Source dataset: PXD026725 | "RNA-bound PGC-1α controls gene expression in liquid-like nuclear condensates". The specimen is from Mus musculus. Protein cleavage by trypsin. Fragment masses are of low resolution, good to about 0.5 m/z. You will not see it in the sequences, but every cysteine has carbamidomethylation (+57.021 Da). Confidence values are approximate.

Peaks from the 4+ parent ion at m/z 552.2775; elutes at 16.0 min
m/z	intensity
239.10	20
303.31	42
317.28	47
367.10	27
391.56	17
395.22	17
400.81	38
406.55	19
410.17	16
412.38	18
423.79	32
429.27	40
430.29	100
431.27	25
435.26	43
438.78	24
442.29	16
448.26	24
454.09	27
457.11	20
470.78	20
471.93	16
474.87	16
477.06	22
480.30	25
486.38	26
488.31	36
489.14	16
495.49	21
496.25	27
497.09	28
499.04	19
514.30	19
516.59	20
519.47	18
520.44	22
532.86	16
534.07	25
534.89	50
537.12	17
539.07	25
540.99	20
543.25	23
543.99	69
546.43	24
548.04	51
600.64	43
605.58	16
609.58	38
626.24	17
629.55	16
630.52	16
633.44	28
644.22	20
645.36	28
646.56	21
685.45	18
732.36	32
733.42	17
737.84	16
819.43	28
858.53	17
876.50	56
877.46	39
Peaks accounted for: 430.29: y4 | 645.36: y6 +SK | 819.43: y8 +SS | 876.50: y9 +G | 495.49: y10++ +I | 239.10: b2 +HT | 496.25: b4 +QE | 317.28: b5++ +H | 423.79: b7++ +VN | 488.31: b8++ +E | 609.58: b10++ +KN | 732.36: y7 or b6 | 737.84: y14++ or b13++ | 548.04: precursor-H2O++++ | 431.27: y4 isotope | 877.46: y9 isotope
Sequence: HTQEHVNEKNIGSSSKPGEK, near certain
Elemental formula: C91H148N30O34 | Intensity explained: 34% | Bond coverage: 10 of 19 | Protein: Calpastatin (Cast, P51125) | Position in protein: 22-41 | Organism: Mus musculus | Order taken from the database: H1-T2, Q3-E4, V6-N7, K9-N10, S15-K16, P17-K20